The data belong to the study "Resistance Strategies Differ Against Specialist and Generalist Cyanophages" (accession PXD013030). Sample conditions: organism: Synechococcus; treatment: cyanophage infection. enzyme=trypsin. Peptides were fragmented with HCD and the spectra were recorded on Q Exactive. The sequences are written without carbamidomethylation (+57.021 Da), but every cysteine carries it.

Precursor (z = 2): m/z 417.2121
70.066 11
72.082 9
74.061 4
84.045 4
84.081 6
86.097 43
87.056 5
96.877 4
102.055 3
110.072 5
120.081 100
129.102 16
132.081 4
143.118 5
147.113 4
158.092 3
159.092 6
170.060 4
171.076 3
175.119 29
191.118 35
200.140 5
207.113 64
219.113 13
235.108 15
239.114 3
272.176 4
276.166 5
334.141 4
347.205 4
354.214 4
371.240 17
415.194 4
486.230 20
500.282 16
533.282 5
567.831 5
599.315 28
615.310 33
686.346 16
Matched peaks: 70.066 immonium P; 72.082 immonium V; 84.045 immonium E-H2O; 102.055 immonium E; 120.081 immonium F; 158.092 y1-NH3; 175.119 y1; 191.118 a2; 219.113 b2; 334.141 b3; 354.214 y3-NH3; 371.240 y3; 500.282 y4; 615.310 y5; 686.346 y6
Match: FADEPVR (prob. 99%)
PTMs: none; Calculated mass: 832.4079 Da; Precursor mass error: +2.1 ppm; Backbone bonds with an ion: 5 of 6; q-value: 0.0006